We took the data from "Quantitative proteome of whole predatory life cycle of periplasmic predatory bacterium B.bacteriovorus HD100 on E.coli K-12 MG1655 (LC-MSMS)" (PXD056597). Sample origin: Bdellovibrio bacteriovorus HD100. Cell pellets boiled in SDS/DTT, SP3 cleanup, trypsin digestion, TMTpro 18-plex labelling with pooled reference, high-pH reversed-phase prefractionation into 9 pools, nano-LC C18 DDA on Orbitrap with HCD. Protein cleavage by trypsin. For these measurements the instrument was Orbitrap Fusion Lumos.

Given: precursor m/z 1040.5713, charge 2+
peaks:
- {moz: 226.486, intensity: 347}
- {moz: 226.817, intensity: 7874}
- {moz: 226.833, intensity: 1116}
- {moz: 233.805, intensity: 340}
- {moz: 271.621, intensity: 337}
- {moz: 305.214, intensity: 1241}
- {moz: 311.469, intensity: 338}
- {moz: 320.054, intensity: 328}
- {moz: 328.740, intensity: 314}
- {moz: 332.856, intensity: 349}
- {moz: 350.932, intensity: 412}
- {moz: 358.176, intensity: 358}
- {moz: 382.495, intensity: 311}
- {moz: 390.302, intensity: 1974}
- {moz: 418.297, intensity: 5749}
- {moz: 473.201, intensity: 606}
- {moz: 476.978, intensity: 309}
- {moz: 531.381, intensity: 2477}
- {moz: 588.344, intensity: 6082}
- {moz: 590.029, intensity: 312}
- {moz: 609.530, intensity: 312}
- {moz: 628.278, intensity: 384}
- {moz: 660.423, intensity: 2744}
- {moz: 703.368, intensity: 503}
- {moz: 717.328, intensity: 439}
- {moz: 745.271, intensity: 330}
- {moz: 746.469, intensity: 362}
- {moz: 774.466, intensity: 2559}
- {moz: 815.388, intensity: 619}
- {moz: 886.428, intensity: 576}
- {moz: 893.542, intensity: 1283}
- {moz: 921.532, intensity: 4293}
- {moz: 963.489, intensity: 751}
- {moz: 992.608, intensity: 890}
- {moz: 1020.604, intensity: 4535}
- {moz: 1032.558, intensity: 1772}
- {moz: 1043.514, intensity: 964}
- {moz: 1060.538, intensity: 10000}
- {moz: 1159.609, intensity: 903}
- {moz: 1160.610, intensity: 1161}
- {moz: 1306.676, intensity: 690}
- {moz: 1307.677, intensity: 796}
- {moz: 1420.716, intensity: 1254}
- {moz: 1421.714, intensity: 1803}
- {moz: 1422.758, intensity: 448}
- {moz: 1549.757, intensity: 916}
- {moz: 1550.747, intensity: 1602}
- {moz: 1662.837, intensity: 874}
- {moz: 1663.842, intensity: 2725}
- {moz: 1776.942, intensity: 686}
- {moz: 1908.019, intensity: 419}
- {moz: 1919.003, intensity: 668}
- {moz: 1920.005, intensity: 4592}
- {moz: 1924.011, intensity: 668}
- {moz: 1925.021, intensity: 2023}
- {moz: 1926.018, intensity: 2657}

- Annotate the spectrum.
  588.344,y6
703.368,y7 +D
963.489,y9 +PY
1060.538,y10 +P
1159.609,y11 +V
1306.676,y12 +F
1420.716,y13 +N
1549.757,y14 +E
1662.837,y15 +L
418.297,b1 +[+304.2071]-I
531.381,b2 +L
660.423,b3 +E
774.466,b4 +N
921.532,b5 +F
1020.604,b6 +V
1043.514,y10-NH3
390.302,a1
746.469,a4
893.542,a5
992.608,a6
358.176,internal-PPY
473.201,internal-PPYD
305.214,tag ion
1160.610,y11 M+1
1307.677,y12 M+1
1421.714,y13 M+1
1550.747,y14 M+1

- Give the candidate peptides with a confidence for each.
  [+304.2071]-ILENFVPPYDATAVAR [very strong]

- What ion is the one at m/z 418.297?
  The ion b1 gives the peak at m/z 418.297; it corresponds to the first residue (I), charge 1+.

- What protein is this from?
  Glutamyl-tRNA(Gln) amidotransferase subunit A (gatA, Q6MRL7), residues 94 to 109.

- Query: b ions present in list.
  b1, b2, b3, b4, b5 and b6.